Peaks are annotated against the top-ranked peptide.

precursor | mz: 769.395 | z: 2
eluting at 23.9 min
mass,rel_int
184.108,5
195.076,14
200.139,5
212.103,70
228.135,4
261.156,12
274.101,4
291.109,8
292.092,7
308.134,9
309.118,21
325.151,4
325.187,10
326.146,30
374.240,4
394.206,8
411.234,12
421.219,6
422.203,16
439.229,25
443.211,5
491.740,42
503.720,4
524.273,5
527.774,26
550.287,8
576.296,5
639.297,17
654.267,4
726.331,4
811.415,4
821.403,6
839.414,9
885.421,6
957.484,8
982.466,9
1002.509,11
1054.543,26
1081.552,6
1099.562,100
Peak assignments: 184.11 is a2; 195.08 is b2-NH3; 200.14 is internal-NL-CO; 212.10 is b2; 228.14 is internal-NL; 261.16 is y2; 308.13 is b3-H2O; 309.12 is b3-NH3; 325.19 is internal-PNL; 326.15 is b3; 374.24 is y3; 411.23 is a4; 421.22 is b4-H2O; 422.20 is b4-NH3; 439.23 is b4; 524.27 is internal-PPETV; 550.29 is y10^2; 576.30 is y5; 639.30 is internal-PPETVD; 1002.51 is y9; 1081.55 is y10-H2O; 1099.56 is y10
First choice: NPNLPPETVDSLKN, 0.99
From protein: Apolipoprotein D (APOD, P05090) | Neutral mass: 1536.775 Da | Order not shown by the fragments: N1-P2, P6-V9, D10-S11, K13-N14

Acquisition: The sample was taken from Homo sapiens. Conditions of this sample: material: high density lipoprotein (HDL) particles; clinical group: chronic heart failure, NYHA class IIIb; fraction: SCX salt step 2 mM; method: 2D SCX/RP LC-MS/MS, Q Exactive. Acquired with HCD fragmentation.